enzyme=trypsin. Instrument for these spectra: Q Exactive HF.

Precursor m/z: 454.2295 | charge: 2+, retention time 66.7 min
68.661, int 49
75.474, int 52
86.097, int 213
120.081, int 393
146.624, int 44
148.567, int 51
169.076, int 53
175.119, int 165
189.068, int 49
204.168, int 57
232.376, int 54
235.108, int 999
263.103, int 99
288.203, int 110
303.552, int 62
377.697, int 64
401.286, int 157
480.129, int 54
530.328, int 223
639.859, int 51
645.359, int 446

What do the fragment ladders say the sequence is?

With m/z 454.2295 and charge 2+, the precursor has a neutral mass of 906.444 Da.

The y-ion series, read from the C-terminus, with a start of 19.018 (water plus a proton):
y1 175.119: +156.101 = R
y2 288.203: +113.084 = L/I
y3 401.286: +113.083 = L/I
y4 530.328: +129.042 = E
y5 645.359: +115.031 = D
Spacing between the final y ion and MH+: 262.09 = possibly D + F, or M + M

Reading, N- to C-terminus: <gap 262.09>DELLR (unresolved stretches are given as masses). L = Leu or Ile.

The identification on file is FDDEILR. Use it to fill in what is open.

262.09 Da is FD, whose residues add up to 262.095.
Total: 906.445 Da calculated, 906.444 Da from the precursor.

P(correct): 99%
Peak annotations: a2 = 235.108 | y5 = 645.359 | imm. F = 120.081 | y4 = 530.328 | imm. L/I = 86.097 | y1 = 175.119 | y3 = 401.286 | y2 = 288.203 | b2 = 263.103